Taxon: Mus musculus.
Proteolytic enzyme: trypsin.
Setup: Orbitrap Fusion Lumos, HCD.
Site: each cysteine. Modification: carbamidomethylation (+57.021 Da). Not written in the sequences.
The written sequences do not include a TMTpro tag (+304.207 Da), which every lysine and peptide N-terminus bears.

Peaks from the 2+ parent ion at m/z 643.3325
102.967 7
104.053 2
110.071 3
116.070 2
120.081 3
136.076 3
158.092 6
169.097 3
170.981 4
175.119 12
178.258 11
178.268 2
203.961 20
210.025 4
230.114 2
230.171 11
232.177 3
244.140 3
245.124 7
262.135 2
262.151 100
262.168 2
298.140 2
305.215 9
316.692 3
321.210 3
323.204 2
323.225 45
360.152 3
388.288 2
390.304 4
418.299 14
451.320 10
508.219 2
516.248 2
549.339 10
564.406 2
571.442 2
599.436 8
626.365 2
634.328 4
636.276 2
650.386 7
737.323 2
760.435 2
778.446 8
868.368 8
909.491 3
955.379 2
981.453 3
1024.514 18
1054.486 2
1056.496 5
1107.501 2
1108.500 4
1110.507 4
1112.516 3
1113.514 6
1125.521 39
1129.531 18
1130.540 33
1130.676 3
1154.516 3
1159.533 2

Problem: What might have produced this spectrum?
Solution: LMTQMN[Deamidated]SR
Conf.: 0.99
Alternatives: none close

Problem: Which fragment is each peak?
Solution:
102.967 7 ?
104.053 2 immonium M
110.071 3 ?
116.070 2 ?
120.081 3 ?
136.076 3 ?
158.092 6 y1-NH3
169.097 3 ?
170.981 4 ?
175.119 12 y1
178.258 11 ?
178.268 2 ?
203.961 20 ?
210.025 4 ?
230.114 2 int TQ
230.171 11 ?
232.177 3 ?
244.140 3 y2-H2O
245.124 7 y2-NH3
262.135 2 ?
262.151 100 y2
262.168 2 ?
298.140 2 ?
305.215 9 cleaved tag
316.692 3 ?
321.210 3 ?
323.204 2 ?
323.225 45 ?
360.152 3 y3-NH3
388.288 2 ?
390.304 4 a1
418.299 14 b1
451.320 10 ?
508.219 2 y4
516.248 2 ?
549.339 10 b2
564.406 2 ?
571.442 2 ?
599.436 8 ?
626.365 2 ?
634.328 4 prec-H2O 2+
636.276 2 y5
650.386 7 b3
737.323 2 y6
760.435 2 b4-H2O
778.446 8 b4
868.368 8 y7
909.491 3 b5
955.379 2 ?
981.453 3 ?
1024.514 18 b6
1054.486 2 ?
1056.496 5 ?
1107.501 2 ?
1108.500 4 ?
1110.507 4 ?
1112.516 3 ?
1113.514 6 ?
1125.521 39 ?
1129.531 18 ?
1130.540 33 ?
1130.676 3 ?
1154.516 3 ?
1159.533 2 ?

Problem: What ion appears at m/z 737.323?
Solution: The peak at m/z 737.323 comes from y6, that is, the last 6 residues (TQMNSR), charge 1+.

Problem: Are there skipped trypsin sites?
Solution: Zero missed sites.